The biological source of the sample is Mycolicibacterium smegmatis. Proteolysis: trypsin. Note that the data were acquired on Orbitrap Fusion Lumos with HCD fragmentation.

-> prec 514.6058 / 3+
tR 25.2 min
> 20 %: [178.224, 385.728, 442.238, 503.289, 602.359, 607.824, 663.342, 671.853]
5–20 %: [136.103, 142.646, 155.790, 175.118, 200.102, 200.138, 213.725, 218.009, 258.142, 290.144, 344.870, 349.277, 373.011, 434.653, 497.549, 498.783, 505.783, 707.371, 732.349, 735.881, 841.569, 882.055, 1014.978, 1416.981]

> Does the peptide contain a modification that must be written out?
No modification to report.

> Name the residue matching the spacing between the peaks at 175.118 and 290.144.
The residue mass of aspartate (D) is 115.027, which matches the gap of 115.026.

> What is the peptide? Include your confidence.
AGAQGVGRLDVVEDR (confident, 99%)

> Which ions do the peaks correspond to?
y1 175.118 | y2 290.144 | y6 732.349 | y11^2+ 607.824 | y12^2+ 671.853 | y13^2+ 707.371 | y14^2+ 735.881 | b3 200.102 | y12-17^2+ 663.342 | int GRLD 442.238

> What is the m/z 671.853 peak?
m/z 671.853 is y12^2+: the last 12 residues (QGVGRLDVVEDR), charge 2+.

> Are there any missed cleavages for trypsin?
1 found, after R8.